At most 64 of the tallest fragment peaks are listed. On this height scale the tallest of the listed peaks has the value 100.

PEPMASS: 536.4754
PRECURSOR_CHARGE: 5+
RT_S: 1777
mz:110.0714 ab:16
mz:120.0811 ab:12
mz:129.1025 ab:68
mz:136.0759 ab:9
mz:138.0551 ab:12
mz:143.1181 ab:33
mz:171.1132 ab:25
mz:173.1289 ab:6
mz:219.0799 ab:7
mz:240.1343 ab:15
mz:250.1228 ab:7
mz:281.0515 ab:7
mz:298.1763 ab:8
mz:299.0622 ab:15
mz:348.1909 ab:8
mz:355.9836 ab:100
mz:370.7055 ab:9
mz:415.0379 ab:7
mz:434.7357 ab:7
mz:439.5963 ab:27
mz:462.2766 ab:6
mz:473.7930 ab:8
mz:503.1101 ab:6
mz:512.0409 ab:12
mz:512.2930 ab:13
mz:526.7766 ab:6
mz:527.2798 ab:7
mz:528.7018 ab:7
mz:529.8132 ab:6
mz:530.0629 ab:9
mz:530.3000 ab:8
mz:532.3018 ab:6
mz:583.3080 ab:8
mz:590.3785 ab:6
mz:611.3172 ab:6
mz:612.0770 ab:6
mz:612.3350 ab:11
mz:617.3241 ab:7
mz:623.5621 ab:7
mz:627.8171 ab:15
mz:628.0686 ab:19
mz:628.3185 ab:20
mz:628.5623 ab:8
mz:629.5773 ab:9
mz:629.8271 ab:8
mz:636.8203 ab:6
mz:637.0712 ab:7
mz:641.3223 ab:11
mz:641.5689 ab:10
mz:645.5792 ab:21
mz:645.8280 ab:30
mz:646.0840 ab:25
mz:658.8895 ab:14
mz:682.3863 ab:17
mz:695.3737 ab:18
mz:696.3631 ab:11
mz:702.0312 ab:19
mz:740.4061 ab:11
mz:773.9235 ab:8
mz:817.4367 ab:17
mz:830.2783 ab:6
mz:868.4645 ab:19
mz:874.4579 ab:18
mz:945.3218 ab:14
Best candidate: VAM[+15.9949]EKPASTNSDDVRDEKVKVLKC
Certainty: highly likely
Mods: oxidation on M3
Matched intensity: 21%
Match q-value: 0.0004
Protein: Glucose-6-phosphate 1-dehydrogenase (G6PD, P11413)
Protein positions: 271-294
Species: Homo sapiens
Measured neutral mass: 2677.341 Da
Order taken from the database: V1-A2, M3-K5, P6-T9, V14-D16, E17-K20, V21-L22, K23-C24
Peak identities:
a2: 143.1181
b2: 171.1132
y2: 250.1228
y11+++: 439.5963
y4: 462.2766
y8++: 473.7930
y15+++: 583.3080
y11++: 658.8895
y19+++: 702.0312
y13++: 773.9235
y14++: 817.4367
y15++: 874.4579

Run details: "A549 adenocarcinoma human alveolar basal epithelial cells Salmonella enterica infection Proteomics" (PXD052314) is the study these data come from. Species in the dataset: Escherichia coli and Homo sapiens. Recorded for this sample: strain: A549; material: cells. Was there a digestion step? No, the peptides were measured without protease treatment. Data were collected with HCD fragmentation on Orbitrap Exploris 480.